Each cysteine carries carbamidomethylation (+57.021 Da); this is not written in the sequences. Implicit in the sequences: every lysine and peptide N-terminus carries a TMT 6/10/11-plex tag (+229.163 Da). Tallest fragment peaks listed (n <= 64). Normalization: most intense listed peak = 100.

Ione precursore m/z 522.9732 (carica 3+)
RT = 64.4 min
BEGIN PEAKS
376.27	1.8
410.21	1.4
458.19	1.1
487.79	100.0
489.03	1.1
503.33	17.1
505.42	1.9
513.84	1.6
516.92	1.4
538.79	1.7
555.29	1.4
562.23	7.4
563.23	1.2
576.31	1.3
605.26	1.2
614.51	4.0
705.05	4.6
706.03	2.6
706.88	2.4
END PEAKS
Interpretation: IDRLYDWK - firm
Mods: only the fixed ones | Monoisotopic mass: 1565.8972 Da | Error: +0.4 ppm | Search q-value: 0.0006 | Protein match: Eukaryotic translation initiation factor 5B (Eif5b, Q05D44) | Location: 754-761
Matched peaks:
503.33,b_6^2
562.23,y_2
614.51,b_3
563.23,y_2 13C

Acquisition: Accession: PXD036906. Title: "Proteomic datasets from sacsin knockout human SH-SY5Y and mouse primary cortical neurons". Sample origin: Mus musculus. The enzyme used for digestion was trypsin. MS2 fragmentation method: CID. Expect fragment mass errors of up to 0.5 m/z.